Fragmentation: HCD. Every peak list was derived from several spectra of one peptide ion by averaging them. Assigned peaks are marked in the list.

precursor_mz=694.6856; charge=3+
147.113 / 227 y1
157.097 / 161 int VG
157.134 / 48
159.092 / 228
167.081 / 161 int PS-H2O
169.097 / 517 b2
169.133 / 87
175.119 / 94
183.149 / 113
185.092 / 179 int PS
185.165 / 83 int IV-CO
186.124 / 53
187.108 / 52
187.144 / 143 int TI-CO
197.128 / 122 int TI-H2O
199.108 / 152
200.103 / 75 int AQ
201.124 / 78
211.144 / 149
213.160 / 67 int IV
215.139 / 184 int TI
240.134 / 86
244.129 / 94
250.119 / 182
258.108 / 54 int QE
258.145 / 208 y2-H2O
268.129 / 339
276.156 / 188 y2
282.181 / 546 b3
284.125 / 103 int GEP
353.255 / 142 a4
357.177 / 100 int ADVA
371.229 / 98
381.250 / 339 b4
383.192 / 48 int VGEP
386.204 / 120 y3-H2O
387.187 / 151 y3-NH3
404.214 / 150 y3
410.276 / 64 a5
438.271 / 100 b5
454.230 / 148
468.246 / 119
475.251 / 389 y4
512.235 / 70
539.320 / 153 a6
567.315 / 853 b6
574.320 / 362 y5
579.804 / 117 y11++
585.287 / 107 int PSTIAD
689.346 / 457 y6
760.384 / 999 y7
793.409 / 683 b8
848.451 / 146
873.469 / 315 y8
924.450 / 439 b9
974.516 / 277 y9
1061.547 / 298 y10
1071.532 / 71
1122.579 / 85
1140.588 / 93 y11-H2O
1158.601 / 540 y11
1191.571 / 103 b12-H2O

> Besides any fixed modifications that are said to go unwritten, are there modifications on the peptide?
No, none.

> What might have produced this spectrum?
1) PAIVGEPEMPSTIADVAQEK | firm, 99%

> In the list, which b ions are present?
b2, b3, b4, b5, b6, b8 and b9.

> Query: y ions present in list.
y1, y2, y3, y4, y5, y6, y7, y8, y9, y10 and y11.

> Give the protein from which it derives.
Dihydrofolate synthase/folylpolyglutamate synthase (folC, P08192), residues 197 to 216.